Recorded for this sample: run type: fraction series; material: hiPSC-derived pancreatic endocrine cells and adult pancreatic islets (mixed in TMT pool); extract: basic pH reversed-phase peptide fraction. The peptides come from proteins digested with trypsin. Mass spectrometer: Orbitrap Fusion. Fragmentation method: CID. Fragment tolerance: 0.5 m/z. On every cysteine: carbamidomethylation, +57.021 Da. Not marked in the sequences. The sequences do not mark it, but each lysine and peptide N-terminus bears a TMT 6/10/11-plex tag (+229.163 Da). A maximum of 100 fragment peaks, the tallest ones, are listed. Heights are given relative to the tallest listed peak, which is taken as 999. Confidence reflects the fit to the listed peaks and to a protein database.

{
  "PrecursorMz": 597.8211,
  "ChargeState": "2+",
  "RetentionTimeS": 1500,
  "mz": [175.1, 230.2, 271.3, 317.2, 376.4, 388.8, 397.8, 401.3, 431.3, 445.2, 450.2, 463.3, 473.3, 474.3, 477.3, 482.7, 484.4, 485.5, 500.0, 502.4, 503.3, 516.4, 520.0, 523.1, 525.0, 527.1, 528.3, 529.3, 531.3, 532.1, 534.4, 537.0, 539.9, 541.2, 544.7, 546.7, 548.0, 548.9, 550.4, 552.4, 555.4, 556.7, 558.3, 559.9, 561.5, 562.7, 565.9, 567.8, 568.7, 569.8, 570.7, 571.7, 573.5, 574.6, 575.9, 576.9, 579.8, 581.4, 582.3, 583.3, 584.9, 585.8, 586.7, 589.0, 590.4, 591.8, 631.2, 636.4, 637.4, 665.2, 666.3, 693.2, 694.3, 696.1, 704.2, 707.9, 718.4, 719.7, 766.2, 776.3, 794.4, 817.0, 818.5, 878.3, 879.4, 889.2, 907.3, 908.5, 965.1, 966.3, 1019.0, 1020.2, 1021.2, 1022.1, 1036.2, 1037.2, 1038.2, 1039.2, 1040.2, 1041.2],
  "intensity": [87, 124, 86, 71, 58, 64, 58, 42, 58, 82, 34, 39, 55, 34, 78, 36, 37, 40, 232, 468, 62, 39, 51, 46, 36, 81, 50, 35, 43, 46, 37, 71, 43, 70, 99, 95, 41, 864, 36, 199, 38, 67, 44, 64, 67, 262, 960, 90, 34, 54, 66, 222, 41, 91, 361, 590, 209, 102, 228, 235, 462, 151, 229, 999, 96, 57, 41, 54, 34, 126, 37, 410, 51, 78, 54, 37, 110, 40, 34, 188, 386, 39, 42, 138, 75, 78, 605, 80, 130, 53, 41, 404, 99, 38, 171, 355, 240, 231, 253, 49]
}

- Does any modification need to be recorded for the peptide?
  No, none to report.

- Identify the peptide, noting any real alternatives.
  SCSETLLR
Posterior probability: 99%

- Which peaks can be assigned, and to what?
  y1+ 175.1 | y3+ 401.3 | y4+ 502.4 | y6+ 718.4 | y7+ 878.3 | b1+ 317.2 | b2+ 477.3 | b4+ 693.2 | b5+ 794.4 | b6+ 907.3 | b5-H2O+ 776.3 | a4+ 665.2 | precursor-H2O++ 589.0 | y4+ isotope 503.3 | b4+ isotope 694.3

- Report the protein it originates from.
  RRP12-like protein (RRP12, Q5JTH9), residues 325 to 332.

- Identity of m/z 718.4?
  The m/z 718.4 peak is y6+, meaning the last 6 residues (SETLLR), charge 1+.

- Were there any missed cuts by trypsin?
  None.

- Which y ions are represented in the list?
  y1, y3, y4, y6 and y7.